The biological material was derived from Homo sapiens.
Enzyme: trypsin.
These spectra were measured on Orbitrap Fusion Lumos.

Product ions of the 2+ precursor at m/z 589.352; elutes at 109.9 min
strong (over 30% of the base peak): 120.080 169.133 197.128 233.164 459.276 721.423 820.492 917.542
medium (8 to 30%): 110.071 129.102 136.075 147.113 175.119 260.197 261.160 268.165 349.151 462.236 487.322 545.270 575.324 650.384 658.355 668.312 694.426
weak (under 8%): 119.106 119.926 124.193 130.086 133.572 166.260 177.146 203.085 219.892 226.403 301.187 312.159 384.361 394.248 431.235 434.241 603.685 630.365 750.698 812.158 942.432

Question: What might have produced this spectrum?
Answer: LFPVAYNLIK
Posterior probability: 99%
Alternatives: none in contention

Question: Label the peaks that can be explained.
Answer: y1 at 147.113, y2 at 260.197, y4 at 487.322, y5 at 650.384, y6 at 721.423, y7 at 820.492, y8 at 917.542, y8^2 at 459.276, b2 at 261.160, y1-18 at 129.102, y1-17 at 130.086, a2 at 233.164, internal-PV-28 at 169.133, internal-PV at 197.128, internal-PVA at 268.165, internal-AYN at 349.151, internal-AYNL at 462.236, internal-PVAYN at 545.270, internal-PVAYNL at 658.355, imm. F at 120.080, imm. Y at 136.075

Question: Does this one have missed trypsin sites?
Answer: None present.

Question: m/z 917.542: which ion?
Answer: The ion observed at m/z 917.542 is y8. It represents the last 8 residues (PVAYNLIK), charge 1+.